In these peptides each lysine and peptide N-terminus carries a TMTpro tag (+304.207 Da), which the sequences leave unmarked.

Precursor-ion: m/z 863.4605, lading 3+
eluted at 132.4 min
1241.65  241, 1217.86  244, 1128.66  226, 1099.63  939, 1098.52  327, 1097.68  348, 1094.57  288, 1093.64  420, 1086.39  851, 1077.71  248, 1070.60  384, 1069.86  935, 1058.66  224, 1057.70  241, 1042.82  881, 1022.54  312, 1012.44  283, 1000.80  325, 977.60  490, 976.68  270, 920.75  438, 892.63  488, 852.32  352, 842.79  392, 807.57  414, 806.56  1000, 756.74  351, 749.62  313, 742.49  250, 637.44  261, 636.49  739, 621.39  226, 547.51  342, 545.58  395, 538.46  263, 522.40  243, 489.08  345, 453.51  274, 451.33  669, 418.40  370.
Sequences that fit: {"DPMNLFAFGDVDGVGINAK": "99%"}
Mods: only the fixed ones; Formula: C104[13C]14H184N24[15N]4O34S; Precursor error: -0.2 ppm; Backbone bonds with an ion: 9 of 18; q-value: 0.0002; Source protein: NHL repeat-containing protein 2 (NHLRC2, Q8NBF2); Order taken from the database: D1-F6, F8-V11, D12-G13
Assignments: 451.33 = y1; 453.51 = y6++; 522.40 = y2; 636.49 = y3; 637.44 = y3 iso1; 749.62 = y4; 756.74 = b11++; 806.56 = y5; 807.57 = y5 iso1; 842.79 = b13++; 920.75 = b15++; 1022.54 = b6; 1069.86 = b18++; 1077.71 = y8; 1093.64 = b7; 1094.57 = b7 iso1

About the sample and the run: This sample is of Homo sapiens origin. Enzyme used for proteolysis: trypsin. The fragmentation method was CID, and the measurements were made on Orbitrap Fusion Lumos. Fragment masses are of low resolution, good to about 0.5 m/z.